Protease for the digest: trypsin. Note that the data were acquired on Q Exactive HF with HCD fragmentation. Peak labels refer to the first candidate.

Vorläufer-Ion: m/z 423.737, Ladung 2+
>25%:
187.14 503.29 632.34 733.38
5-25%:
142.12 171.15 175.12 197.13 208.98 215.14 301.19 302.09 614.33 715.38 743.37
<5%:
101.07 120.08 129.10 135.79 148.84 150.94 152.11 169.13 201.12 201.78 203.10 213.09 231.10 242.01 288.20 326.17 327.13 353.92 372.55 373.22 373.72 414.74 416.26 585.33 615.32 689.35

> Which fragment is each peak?
y1 +R 175.12
y2 +L 288.20
y3 +Q 416.26
y4 +S 503.29
y5 +E 632.34
y6 +T 733.38
b2 +IT 215.14
y5-H2O 614.33
y6-H2O 715.38
b2-H2O 197.13
b3-H2O 326.17
a2 187.14
precursor-H2O²⁺ 414.74
int TE-CO 203.10
int TE-H2O 213.09
int TE 231.10
immonium Q 101.07

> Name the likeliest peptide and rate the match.
ITESQLR
Chance of being right: 99%
Close rivals: none in contention

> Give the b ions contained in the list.
b2.

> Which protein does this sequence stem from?
Large ribosomal subunit protein bL19 (rplS, A0A3Q8CGU9, Liquorilactobacillus nagelii), residues 8 to 14; number of other genes with the same peptide: 1.

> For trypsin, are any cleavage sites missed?
No missed sites.